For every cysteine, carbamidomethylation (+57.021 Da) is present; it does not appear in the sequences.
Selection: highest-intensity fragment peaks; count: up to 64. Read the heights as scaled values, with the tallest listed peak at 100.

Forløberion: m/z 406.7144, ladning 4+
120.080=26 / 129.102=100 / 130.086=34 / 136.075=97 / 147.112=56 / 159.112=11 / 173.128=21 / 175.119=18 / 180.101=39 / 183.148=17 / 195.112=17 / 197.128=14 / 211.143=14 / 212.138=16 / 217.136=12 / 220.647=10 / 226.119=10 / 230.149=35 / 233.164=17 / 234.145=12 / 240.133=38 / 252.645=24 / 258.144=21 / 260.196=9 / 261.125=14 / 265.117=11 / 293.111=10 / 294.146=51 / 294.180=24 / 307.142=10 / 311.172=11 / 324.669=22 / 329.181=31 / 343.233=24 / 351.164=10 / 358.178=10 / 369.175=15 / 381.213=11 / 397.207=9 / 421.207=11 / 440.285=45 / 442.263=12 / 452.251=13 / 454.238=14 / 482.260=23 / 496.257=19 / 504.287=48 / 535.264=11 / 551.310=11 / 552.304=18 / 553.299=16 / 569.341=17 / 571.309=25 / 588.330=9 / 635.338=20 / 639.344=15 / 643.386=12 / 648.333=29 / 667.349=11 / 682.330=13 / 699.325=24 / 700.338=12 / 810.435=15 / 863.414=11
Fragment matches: 147.112: y1, 294.146: y2, 504.287: y4, 252.645: y4^2+, 648.333: y10^2+, 324.669: y10^4+, 258.144: b2, 329.181: b3, 442.263: b4, 571.309: b5, 496.257: b8^2+, 129.102: y1-H2O, 130.086: y1-NH3, 343.233: y3-CH4SO, 440.285: y4-CH4SO, 220.647: y4-CH4SO^2+, 240.133: b2-H2O, 311.172: b3-H2O, 553.299: b5-H2O, 810.435: b7-H2O, 230.149: a2, 183.148: PL-CO internal, 211.143: PL internal, 261.125: LM[Oxidation] internal, 265.117: EY-CO internal, 293.111: EY internal, 358.178: PLM[Oxidation] internal, 421.207: KEY internal, 136.075: imm(Y)
Matches:
1. KEALEKEYEPLM[Oxidation]K (confidence 0.99)
Modifications: oxidation on M12
Calculated mass: 1622.8226 Da
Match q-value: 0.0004
Species: Mytilus edulis
Measured neutral mass: 1622.828 Da
Residues the ladder does not order: K1-E2, K6-Y8, P10-L11

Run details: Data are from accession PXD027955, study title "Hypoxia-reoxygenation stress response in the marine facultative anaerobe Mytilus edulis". The sample is from Mytilus edulis. The sample: material: digestive gland mitochondria; extract: phosphoprotein enrichment; treatment: normoxic control. For digestion, trypsin was used. Acquisition instrument: Q Exactive.